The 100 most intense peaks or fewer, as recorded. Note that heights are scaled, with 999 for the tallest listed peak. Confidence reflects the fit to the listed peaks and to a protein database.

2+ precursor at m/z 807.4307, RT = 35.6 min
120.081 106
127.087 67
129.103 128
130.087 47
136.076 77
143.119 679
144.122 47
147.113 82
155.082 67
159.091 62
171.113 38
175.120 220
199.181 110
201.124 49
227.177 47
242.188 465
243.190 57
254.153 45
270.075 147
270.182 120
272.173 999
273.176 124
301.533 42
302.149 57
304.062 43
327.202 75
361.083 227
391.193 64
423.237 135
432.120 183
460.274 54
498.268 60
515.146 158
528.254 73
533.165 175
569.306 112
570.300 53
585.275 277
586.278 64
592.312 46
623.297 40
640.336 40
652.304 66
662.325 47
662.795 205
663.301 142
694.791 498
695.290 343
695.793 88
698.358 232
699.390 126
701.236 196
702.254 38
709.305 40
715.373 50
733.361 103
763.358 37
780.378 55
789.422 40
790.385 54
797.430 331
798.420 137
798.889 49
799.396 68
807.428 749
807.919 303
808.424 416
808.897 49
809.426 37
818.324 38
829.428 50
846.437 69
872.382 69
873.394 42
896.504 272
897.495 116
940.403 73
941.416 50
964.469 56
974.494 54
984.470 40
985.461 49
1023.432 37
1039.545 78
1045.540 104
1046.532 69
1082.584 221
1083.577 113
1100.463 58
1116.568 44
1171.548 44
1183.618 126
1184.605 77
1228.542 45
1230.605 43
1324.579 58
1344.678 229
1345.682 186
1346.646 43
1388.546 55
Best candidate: [Carbamidomethyl]-IVGGNAAQLAQFDPR
Est. probability: 0.90
Formula: C70H112N22O22
Precursor mass error: +9.1 ppm
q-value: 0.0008
Source protein: Glycerol-3-phosphate dehydrogenase [NAD(+)], cytoplasmic (GPD1, P21695)
Explained peaks:
175.120: y1+
272.173: y2+
662.325: y5+
733.361: y6+
846.437: y7+
974.494: y8+
1045.540: y9+
1116.568: y10+
1230.605: y11+
1344.678: y13+
171.113: b1+
270.182: b2+
327.202: b3+
498.268: b5+
569.306: b6+
640.336: b7+
829.428: y7-NH3+
143.119: a1+
242.188: a2+
798.420: precursor-H2O++
120.081: Imm-F
144.122: a1+ 13C
243.190: a2+ 13C
273.176: y2+ 13C
1345.682: y13+ 13C

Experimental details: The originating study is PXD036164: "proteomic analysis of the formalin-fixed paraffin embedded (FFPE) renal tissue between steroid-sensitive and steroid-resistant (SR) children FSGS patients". Sample species: Homo sapiens. Experimental condition: material: kidney biopsy, formalin-fixed paraffin-embedded; clinical group: focal segmental glomerulosclerosis (children). Proteolysis was carried out with trypsin. Fragmentation: HCD; instrument: Q Exactive HF.